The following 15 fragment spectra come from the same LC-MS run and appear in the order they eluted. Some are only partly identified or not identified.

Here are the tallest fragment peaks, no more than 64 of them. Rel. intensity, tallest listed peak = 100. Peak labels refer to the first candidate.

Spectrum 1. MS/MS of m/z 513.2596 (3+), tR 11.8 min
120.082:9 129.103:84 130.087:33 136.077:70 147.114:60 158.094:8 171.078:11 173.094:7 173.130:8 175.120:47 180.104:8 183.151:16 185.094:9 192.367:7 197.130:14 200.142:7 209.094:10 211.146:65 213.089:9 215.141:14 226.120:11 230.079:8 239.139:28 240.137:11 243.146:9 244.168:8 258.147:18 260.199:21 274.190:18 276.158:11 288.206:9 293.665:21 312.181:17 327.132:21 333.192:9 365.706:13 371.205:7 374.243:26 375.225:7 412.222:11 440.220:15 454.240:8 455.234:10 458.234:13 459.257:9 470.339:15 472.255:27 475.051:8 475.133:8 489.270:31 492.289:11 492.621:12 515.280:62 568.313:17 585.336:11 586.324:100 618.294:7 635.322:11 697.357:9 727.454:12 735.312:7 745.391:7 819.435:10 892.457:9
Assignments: y1+ at 147.114, y2+ at 260.199, y3+ at 374.243, y4+ at 489.270, y5+ at 586.324, y5++ at 293.665, b2+ at 243.146, b3+ at 371.205, b4+ at 472.255, b5+ at 635.322, y1-H2O+ at 129.103, y1-NH3+ at 130.087, y6-H2O+ at 697.357, b2-NH3+ at 226.120, b4-H2O+ at 454.240, b5-NH3+ at 618.294, int PN(+0.98)N at 327.132, int PN(+0.98)NL at 440.220, imm. Y at 136.077
Possible identities:
#1 NKQTYSTEPN(+0.98)NLK	0.75
#2 NKQTYSTEPNN(+0.98)LK	0.25

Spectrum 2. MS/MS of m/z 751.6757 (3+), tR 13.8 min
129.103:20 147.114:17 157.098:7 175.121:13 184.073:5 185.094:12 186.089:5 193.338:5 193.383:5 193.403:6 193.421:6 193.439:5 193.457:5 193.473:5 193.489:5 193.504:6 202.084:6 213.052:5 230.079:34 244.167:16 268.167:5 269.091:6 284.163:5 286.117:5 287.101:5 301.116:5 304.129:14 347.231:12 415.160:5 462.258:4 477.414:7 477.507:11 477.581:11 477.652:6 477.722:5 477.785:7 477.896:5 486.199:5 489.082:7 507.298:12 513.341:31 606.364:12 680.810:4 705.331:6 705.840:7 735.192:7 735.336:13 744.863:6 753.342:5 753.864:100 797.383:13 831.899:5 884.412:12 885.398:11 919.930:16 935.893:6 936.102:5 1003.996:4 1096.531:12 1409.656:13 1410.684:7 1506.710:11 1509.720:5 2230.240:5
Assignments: y1+ at 147.114, y3+ at 347.231, y4+ at 462.258, y10+ at 1096.531, y13+ at 1409.656, y13++ at 705.331, y14+ at 1506.710, y14++ at 753.864, y15++ at 797.383, y17++ at 884.412, y18++ at 919.930, b2+ at 230.079, b3+ at 287.101, b4+ at 415.160, b5+ at 486.199, y1-H2O+ at 129.103, y14-H2O++ at 744.863, y16-H2O++ at 831.899, b2-NH3+ at 213.052, b3-H2O+ at 269.091, a2+ at 202.084, int SP-CO at 157.098, int SP at 185.094, int GQ at 186.089, int DGQ at 301.116
Possible identities:
#1 NDGQASSSPPSESM(+31.99)GQAKDSIK	0.85
#2 another sequence or form	0.15
Calculated monoisotopic mass: 2251.9863 Da | Mass error: +8.4 ppm | Bonds covered: 11 of 21 | Order not shown by the fragments: N1-D2, P10-E12, S13-K18, S20-I21

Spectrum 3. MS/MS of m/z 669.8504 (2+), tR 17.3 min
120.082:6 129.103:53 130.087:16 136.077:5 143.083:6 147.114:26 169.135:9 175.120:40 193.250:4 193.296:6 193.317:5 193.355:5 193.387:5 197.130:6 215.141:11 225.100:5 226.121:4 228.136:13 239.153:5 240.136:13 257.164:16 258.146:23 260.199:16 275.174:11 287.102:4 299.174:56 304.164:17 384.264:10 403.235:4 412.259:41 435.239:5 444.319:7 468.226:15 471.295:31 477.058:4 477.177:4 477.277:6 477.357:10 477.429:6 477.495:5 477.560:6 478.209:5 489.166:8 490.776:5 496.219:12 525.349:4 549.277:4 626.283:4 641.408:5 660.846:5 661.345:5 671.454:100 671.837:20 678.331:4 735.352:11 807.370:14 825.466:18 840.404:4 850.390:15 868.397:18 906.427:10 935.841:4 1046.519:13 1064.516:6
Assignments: y1+ at 147.114, y2+ at 275.174, y4+ at 471.295, y6+ at 641.408, y8++ at 490.776, b2+ at 143.083, b5+ at 496.219, b8+ at 868.397, b10+ at 1064.516, y1-H2O+ at 129.103, y1-NH3+ at 130.087, y2-H2O+ at 257.164, y2-NH3+ at 258.146, b5-H2O+ at 478.209, b8-H2O+ at 850.390, b10-H2O+ at 1046.519, a5+ at 468.226, a8+ at 840.404, precursor-H2O++ at 660.846, precursor-NH3++ at 661.345
Possible identities:
#1 AAESHW(+15.99)GLPVQK	0.90
Calculated monoisotopic mass: 1337.6728 Da | Mass error: +10.0 ppm | Bonds covered: 7 of 11 | Order not shown by the fragments: E3-S4, G7-L8, P9-V10

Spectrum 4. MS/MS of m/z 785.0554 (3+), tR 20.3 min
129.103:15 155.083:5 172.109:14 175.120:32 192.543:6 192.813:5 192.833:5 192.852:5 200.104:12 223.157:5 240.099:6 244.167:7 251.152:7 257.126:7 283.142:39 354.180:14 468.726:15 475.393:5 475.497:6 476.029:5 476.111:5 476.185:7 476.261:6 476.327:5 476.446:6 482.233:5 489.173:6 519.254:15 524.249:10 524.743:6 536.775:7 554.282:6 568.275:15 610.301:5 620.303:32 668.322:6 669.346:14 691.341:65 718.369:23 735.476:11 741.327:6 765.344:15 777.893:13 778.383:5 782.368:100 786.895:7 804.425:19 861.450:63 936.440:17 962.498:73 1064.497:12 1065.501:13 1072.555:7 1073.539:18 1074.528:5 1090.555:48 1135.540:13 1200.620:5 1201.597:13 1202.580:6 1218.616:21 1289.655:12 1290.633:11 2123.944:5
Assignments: y1+ at 175.120, y4+ at 519.254, y5+ at 620.303, y6+ at 691.341, y7+ at 804.425, y8+ at 861.450, y9+ at 962.498, y10+ at 1090.555, y11+ at 1218.616, y12+ at 1289.655, b2+ at 251.152, b4+ at 554.282, b5+ at 668.322, b6+ at 782.368, b8+ at 936.440, b8++ at 468.726, b9+ at 1064.497, b10+ at 1135.540, b10++ at 568.275, y10-H2O+ at 1072.555, y10-NH3+ at 1073.539, y10-H2O++ at 536.775, y11-H2O+ at 1200.620, y11-NH3+ at 1201.597, y15-NH3++ at 777.893, b6-CH4SO+ at 718.369, b6-NH3+ at 765.344, a2+ at 223.157, int PG at 155.083, int QA-CO at 172.109, int QA at 200.104, int QQ at 257.126, int PGQ at 283.142, int PGQA at 354.180, int PGQAQQ at 610.301, b9+ 13C at 1065.501
Possible identities:
#1 HLM(+15.99)K(+27.99)NNPGQAQQTGLATNTER	0.90
Calculated monoisotopic mass: 2352.1241 Da | Mass error: +8.6 ppm | Bonds covered: 15 of 20 | Order not shown by the fragments: H1-L2, M3-K4, P7-G8, N18-E20

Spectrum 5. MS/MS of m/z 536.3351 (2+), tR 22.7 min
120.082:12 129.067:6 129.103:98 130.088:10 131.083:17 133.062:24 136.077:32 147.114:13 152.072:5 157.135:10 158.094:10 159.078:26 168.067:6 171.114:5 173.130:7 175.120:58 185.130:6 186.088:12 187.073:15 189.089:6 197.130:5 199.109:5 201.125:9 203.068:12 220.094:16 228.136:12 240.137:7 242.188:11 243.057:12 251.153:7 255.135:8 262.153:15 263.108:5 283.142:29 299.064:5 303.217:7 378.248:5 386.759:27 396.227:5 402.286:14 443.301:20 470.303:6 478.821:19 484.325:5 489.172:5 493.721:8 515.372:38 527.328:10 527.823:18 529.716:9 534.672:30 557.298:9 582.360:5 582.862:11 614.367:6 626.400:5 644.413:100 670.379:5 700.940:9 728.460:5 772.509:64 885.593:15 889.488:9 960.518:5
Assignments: y1+ at 175.120, y2+ at 303.217, y3+ at 402.286, y4+ at 515.372, y5+ at 644.413, y6+ at 772.509, y6++ at 386.759, y7+ at 885.593, y7++ at 443.301, y8++ at 478.821, b2+ at 187.073, b5+ at 557.298, b6+ at 670.379, y1-NH3+ at 158.094, y5-H2O+ at 626.400, y6-NH3++ at 378.248, y8-NH3++ at 470.303, a2+ at 159.078, precursor-H2O++ at 527.328, precursor-NH3++ at 527.823, int AL-CO at 157.135, int AL at 185.130, int LK at 242.188
Possible identities:
#1 N(+0.98)ALKEIVKR	0.99
Calculated monoisotopic mass: 1070.6448 Da | Mass error: +10.1 ppm | Bonds covered: 8 of 8 | Order not shown by the fragments: none

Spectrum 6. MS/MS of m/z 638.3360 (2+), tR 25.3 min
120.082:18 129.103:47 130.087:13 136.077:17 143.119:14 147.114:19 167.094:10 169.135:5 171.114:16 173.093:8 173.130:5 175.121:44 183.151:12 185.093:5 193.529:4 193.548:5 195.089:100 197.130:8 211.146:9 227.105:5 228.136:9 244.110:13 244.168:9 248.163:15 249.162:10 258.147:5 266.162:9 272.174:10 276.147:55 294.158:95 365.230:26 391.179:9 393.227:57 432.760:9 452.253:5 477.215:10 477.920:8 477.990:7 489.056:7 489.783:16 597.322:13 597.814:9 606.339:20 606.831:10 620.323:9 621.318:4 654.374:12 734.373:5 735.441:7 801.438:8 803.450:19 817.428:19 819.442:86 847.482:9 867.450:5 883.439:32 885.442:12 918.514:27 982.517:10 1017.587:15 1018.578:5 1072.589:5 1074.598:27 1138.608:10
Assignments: y1+ at 175.121, y7+ at 883.439, y8+ at 982.517, y10+ at 1138.608, b2+ at 195.089, b3+ at 294.158, b4+ at 393.227, b3-H2O+ at 276.147, a2+ at 167.094, a3+ at 266.162, a4+ at 365.230, imm. Y at 136.077
Possible identities:
#1 HGVVPLATYM(+31.99)R	0.85
#2 another sequence or form	0.15
Calculated monoisotopic mass: 1274.6441 Da | Mass error: +10.4 ppm | Bonds covered: 5 of 10 | Order not shown by the fragments: P5-M10

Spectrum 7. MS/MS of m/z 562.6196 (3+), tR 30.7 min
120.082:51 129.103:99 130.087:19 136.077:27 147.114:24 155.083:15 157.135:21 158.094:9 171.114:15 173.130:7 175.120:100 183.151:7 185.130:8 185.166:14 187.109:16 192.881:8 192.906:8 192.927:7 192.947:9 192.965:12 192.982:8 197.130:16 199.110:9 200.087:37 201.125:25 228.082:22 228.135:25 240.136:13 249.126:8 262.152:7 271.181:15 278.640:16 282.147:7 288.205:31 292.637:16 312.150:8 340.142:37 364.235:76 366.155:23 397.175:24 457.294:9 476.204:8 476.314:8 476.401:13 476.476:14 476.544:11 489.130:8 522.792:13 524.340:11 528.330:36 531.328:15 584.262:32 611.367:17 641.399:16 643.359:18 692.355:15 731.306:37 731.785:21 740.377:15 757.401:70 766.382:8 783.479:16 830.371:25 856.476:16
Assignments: y1+ at 147.114, y4+ at 457.294, y5+ at 528.330, y6+ at 643.359, y7+ at 757.401, y8+ at 856.476, b2+ at 340.142, b4+ at 584.262, b4++ at 292.637, b5+ at 731.306, b5++ at 366.155, b6+ at 830.371, y1-H2O+ at 129.103, y1-NH3+ at 130.087, y7-NH3+ at 740.377, y13-NH3++ at 766.382, a2+ at 312.150, imm. F at 120.082
Possible identities:
#1 HW(+15.99)PFM(+15.99)VVNDAGRPK	0.60
#2 H(+15.99)WPFM(+15.99)VVNDAGRPK	0.15
#3 another sequence or form	0.25

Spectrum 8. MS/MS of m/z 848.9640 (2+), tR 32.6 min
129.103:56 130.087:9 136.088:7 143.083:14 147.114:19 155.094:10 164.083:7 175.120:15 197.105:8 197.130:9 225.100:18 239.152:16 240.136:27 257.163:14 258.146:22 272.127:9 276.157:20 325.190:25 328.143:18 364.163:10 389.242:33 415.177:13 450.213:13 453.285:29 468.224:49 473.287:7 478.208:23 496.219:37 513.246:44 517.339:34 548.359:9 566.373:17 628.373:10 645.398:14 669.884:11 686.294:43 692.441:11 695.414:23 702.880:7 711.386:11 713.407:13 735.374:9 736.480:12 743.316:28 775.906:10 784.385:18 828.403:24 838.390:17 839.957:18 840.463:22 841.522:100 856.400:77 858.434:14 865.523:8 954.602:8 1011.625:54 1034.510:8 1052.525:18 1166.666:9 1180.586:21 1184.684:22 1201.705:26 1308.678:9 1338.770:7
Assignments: y1+ at 147.114, y2+ at 276.157, y3+ at 389.242, y4+ at 517.339, y5+ at 645.398, y7+ at 841.522, y8+ at 954.602, y9+ at 1011.625, y10+ at 1201.705, y11+ at 1338.770, y11++ at 669.884, y12++ at 713.407, b2+ at 143.083, b3+ at 272.127, b5+ at 496.219, b6+ at 686.294, b7+ at 743.316, b8+ at 856.400, b10+ at 1052.525, b11+ at 1180.586, b12+ at 1308.678, b13++ at 711.386, b14++ at 775.906, y1-H2O+ at 129.103, y1-NH3+ at 130.087, y2-H2O+ at 258.146, y5-NH3+ at 628.373, y10-NH3+ at 1184.684, b5-H2O+ at 478.208, b8-H2O+ at 838.390, b9-H2O++ at 468.224, b10-H2O+ at 1034.510, b13-NH3++ at 702.880, a8+ at 828.403, precursor-H2O++ at 839.957, int SH-CO at 197.105, int PV at 197.130, int SH at 225.100, int QK at 257.163, int PVQ at 325.190, int HW(+3.99) at 328.143, int SHW(+3.99) at 415.177, int PVQK at 453.285, int PVQKL at 566.373, int PVQKLE at 695.414, precursor-H2O++ 13C at 840.463
Possible identities:
#1 AAESHW(+3.99)GLPVQKLEK	0.90
Calculated monoisotopic mass: 1695.8944 Da | Mass error: +11.2 ppm | Bonds covered: 12 of 14 | Order not shown by the fragments: P9-V10

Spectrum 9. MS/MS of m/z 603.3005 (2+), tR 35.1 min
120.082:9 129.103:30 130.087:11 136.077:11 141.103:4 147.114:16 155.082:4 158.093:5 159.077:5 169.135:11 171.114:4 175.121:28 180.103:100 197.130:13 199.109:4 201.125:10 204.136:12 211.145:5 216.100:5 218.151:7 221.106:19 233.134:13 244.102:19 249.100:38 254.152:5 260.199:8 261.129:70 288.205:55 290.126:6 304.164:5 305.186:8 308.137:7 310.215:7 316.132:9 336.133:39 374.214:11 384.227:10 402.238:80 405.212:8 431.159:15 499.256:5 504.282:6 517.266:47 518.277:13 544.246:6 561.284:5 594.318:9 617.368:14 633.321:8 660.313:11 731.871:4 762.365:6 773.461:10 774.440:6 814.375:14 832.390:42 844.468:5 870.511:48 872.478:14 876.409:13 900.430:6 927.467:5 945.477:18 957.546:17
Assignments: y1+ at 147.114, y2+ at 204.136, y3+ at 305.186, y4+ at 402.238, y5+ at 517.266, y7+ at 832.390, y8+ at 945.477, b2+ at 261.129, b3+ at 374.214, y1-H2O+ at 129.103, y1-NH3+ at 130.087, y4-H2O+ at 384.227, y5-H2O+ at 499.256, y7-H2O+ at 814.375, y8-H2O+ at 927.467, b2-CH4SO+ at 197.130, b3-CH4SO+ at 310.215, a2+ at 233.134, int PW(+31.99)D at 431.159, int LPW(+31.99)D at 544.246
Possible identities:
#1 IM(+15.99)LPW(+31.99)DPTGK	0.90
Calculated monoisotopic mass: 1204.5798 Da | Mass error: +5.5 ppm | Bonds covered: 7 of 9 | Order not shown by the fragments: I1-M2, P4-W5

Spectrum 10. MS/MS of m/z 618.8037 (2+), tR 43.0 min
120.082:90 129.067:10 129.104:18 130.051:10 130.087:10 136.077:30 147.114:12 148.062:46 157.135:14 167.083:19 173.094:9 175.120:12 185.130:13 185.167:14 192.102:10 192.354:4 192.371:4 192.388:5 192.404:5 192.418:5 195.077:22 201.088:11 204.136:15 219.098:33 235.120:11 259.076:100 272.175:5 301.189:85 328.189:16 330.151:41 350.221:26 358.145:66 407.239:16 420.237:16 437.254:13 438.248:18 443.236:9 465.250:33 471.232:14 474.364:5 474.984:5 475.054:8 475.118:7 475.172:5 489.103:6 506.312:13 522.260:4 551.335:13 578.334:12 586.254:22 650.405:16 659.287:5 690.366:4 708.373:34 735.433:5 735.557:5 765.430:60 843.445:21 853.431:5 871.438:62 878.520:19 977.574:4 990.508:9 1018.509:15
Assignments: y1+ at 148.062, y2+ at 219.098, b3+ at 350.221, b4+ at 407.239, b5+ at 506.312, b7+ at 708.373, b8+ at 871.438, b9+ at 1018.509, y1-H2O+ at 130.051, y2-H2O+ at 201.088, b7-H2O+ at 690.366, b8-H2O+ at 853.431, a2+ at 185.167, a8+ at 843.445, a9+ at 990.508, imm. F at 120.082, imm. Y at 136.077
Possible identities:
#1 VLHGVSDYFAE	0.99
Calculated monoisotopic mass: 1235.5823 Da | Mass error: +8.6 ppm | Bonds covered: 7 of 10 | Order not shown by the fragments: V1-H3, S6-D7

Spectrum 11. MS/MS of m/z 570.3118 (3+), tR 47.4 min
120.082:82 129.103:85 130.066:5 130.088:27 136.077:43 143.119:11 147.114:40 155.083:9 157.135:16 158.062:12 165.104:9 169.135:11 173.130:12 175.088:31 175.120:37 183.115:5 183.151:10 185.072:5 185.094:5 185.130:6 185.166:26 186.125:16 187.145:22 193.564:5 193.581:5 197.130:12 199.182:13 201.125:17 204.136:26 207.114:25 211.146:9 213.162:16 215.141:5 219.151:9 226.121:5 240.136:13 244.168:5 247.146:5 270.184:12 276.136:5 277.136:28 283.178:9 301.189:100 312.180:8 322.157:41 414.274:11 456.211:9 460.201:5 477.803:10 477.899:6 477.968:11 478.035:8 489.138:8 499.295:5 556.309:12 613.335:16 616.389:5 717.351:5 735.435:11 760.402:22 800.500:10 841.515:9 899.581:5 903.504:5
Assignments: y1+ at 147.114, y2+ at 204.136, y3+ at 301.189, y4+ at 414.274, y1-H2O+ at 129.103, y1-NH3+ at 130.088, y2-H2O+ at 186.125, y3-H2O+ at 283.178, b3-H2O+ at 460.201, a1+ at 175.088, a2+ at 322.157, imm. F at 120.082, imm. Y at 136.077
Possible identities:
#1 W(+15.99)FQQKYDGIILPGK	0.35
#2 another sequence or form	0.65

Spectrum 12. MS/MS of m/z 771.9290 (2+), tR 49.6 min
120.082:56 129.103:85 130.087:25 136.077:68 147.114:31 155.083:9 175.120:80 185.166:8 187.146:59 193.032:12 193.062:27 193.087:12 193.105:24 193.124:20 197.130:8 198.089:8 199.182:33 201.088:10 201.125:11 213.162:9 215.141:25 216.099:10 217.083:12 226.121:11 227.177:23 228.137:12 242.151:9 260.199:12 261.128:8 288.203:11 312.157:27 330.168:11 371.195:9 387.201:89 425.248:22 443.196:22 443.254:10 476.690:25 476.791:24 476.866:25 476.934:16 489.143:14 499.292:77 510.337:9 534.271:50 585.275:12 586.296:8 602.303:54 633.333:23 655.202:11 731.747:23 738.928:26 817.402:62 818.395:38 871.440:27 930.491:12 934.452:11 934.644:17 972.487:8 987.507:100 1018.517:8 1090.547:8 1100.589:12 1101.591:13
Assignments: y1+ at 175.120, y4+ at 602.303, y6+ at 817.402, y7+ at 930.491, y8+ at 987.507, y9+ at 1100.589, b2+ at 227.177, b4+ at 443.254, a2+ at 199.182, int LDT-H2O at 312.157, int LDT at 330.168, y9+ 13C at 1101.591
Possible identities:
#1 LLDTIGISQPQW(+15.99)R	0.60
#2 LLDTIGISQP(+15.99)QWR	0.15
#3 another sequence or form	0.25

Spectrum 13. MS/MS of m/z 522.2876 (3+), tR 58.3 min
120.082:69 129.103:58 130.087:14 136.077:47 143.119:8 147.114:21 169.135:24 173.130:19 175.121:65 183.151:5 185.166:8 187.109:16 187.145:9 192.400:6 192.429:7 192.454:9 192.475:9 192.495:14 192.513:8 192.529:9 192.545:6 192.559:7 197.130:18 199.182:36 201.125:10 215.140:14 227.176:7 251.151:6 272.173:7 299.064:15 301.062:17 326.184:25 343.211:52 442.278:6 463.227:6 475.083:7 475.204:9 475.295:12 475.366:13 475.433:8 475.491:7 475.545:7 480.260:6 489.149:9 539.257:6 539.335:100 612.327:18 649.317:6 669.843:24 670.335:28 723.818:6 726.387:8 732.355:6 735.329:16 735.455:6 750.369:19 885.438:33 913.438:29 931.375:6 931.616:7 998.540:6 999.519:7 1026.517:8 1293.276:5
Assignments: y1+ at 175.121, y3+ at 343.211, y4+ at 442.278, y5+ at 539.335, y11++ at 612.327, y12++ at 669.843, y13++ at 726.387, b2+ at 227.176, b6+ at 649.317, b7+ at 750.369, b8+ at 913.438, b9+ at 1026.517, y3-NH3+ at 326.184, b7-H2O+ at 732.355, a2+ at 199.182, a8+ at 885.438, int PV-CO at 169.135, int PV at 197.130, imm. Y at 136.077
Possible identities:
#1 LLDAVDTYIPVPAR and a sodium ion in place of a proton (+21.982 Da), position not fixed by the fragments	0.90

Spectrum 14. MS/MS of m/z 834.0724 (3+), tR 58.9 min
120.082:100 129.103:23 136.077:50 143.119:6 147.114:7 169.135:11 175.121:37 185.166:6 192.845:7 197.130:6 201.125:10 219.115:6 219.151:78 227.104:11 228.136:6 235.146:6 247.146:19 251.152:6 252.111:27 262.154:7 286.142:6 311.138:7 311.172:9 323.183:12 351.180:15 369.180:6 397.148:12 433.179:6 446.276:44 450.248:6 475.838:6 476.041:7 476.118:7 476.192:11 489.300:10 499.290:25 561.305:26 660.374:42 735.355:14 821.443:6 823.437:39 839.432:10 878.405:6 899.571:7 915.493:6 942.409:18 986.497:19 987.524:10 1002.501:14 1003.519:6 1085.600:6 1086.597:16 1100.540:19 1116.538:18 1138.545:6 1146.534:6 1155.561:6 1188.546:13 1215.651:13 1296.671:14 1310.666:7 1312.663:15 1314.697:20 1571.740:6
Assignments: y1+ at 175.121, y4+ at 446.276, y5+ at 561.305, y6+ at 660.374, y7+ at 823.437, y8+ at 986.497, y9+ at 1100.540, y11+ at 1312.663, y14+ at 1571.740, b2+ at 247.146, b11+ at 1188.546, a2+ at 219.151, int IH at 251.152, int DGL at 286.142, int HSGD at 397.148, int DGLM(+15.99) at 433.179, imm. F at 120.082, imm. Y at 136.077
Possible identities:
#1 FVDGLM(+15.99)IHSGDP(+15.99)VNYYVDTAVR	0.30
#2 FVDGLMIH(+15.99)SGDP(+15.99)VNYYVDTAVR	0.05
#3 another sequence or form	0.65

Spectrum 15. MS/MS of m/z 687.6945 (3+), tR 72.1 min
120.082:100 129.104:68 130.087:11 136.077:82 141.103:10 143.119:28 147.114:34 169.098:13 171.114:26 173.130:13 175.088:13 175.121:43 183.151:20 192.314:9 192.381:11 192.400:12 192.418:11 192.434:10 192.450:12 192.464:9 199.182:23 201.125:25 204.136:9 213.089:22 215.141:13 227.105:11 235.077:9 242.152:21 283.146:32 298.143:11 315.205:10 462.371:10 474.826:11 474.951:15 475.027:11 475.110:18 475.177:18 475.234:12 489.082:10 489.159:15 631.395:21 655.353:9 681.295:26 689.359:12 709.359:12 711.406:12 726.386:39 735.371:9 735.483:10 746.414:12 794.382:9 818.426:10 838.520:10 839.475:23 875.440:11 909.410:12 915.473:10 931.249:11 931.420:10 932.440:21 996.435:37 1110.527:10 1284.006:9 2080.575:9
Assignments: y1+ at 147.114, y2+ at 204.136, y6+ at 681.295, y7+ at 794.382, y8+ at 909.410, y9+ at 996.435, b2+ at 242.152, b6+ at 655.353, b7+ at 726.386, b8+ at 839.475, y1-H2O+ at 129.104, y1-NH3+ at 130.087, y9-CH4SO+ at 932.440, b7-NH3+ at 709.359
Possible identities:
#1 LQN(+0.98)GLQALLISDLSNM(+15.99)EGK	0.95
Calculated monoisotopic mass: 2060.0460 Da | Mass error: +7.6 ppm | Bonds covered: 10 of 18 | Order not shown by the fragments: L1-Q2, N3-Q6, S14-E17

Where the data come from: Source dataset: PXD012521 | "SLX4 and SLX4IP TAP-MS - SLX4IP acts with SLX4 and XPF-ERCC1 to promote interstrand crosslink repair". The biological source of the sample is Homo sapiens. Experimental condition: strain: HEK293T; material: cells; genotype: stable expression of C-terminal SFB-tagged SLX4IP; treatment: untreated; extract: tandem affinity purification (streptavidin and S-protein beads). Digestion protease: trypsin. Tandem mass spectra were obtained on Q Exactive by means of HCD fragmentation.